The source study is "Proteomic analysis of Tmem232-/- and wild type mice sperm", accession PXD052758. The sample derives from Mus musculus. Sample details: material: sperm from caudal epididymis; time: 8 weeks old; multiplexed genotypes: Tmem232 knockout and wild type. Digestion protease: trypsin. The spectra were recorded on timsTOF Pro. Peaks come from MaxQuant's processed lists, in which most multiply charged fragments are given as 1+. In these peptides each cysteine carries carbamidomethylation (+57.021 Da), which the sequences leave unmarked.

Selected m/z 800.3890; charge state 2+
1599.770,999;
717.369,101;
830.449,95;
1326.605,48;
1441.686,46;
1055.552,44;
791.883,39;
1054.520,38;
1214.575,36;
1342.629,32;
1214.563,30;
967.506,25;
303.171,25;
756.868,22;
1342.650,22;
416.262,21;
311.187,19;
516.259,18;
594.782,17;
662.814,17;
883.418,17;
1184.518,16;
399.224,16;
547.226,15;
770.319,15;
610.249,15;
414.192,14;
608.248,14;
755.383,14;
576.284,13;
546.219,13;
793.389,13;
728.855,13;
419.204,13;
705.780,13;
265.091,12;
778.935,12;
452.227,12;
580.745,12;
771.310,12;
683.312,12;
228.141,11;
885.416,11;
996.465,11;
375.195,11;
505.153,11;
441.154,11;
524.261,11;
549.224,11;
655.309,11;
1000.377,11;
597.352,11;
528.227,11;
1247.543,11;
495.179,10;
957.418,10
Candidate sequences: {"SAVQCSHLWDIAGR": "99%"}
Molecular formula: C68H106N22O21S
Intensity explained: 70%
Bonds covered: 8 of 13
Source protein: Coiled-coil domain-containing protein 183 (Ccdc183, A2AJB1)
Taxon: Mus musculus
Assignments: precursor = 1599.770, y6 = 717.369, y7 = 830.449, y12 = 1441.686, precursor-NH3++ = 791.883, y10 = 1214.575, y11 = 1342.629, y8 = 967.506, y13++ = 756.868, y4 = 416.262, y11-H2O++ = 662.814, b8 = 883.418, b10 = 1184.518, b7 = 770.319, int(SHLW) = 524.261, b5-H2O = 528.227